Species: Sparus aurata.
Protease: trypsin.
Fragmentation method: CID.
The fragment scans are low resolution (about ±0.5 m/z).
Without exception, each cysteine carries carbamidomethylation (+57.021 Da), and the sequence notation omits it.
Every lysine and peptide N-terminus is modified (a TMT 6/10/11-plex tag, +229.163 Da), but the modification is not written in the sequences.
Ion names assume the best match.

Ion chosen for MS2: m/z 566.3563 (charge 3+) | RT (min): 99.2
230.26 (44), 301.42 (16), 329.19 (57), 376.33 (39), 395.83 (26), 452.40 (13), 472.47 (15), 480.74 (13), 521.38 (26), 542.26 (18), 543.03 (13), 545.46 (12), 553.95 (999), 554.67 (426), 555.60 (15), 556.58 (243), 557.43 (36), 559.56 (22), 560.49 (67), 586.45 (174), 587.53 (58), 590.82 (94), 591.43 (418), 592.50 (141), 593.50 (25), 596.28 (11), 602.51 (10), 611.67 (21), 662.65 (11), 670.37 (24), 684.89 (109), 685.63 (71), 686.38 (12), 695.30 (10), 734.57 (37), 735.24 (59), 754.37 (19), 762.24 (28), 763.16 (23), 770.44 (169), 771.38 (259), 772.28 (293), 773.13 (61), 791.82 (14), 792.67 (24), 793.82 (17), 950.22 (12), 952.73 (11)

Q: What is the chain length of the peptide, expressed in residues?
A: A total of 8 residues.

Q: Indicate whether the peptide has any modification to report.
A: No, none.

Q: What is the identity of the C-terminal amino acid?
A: The residue is lysine (K).

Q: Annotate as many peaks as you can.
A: y1 +K = 376.33 | y3 +PL = 586.45 | y5 2+ +YK = 553.95 | y6 2+ +D = 611.67 | y7 2+ +F = 684.89 | b1 +V = 329.19 | b3 +FD = 591.43 | b5 2+ +YK = 556.58 | precursor-H2O 3+ = 560.49 | y3 isotope = 587.53 | b3 isotope = 592.50

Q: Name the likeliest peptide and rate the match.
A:
- VFDYKPLK: secure, 99%

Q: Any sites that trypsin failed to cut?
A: None present.

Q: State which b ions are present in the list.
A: b1, b3 and b5.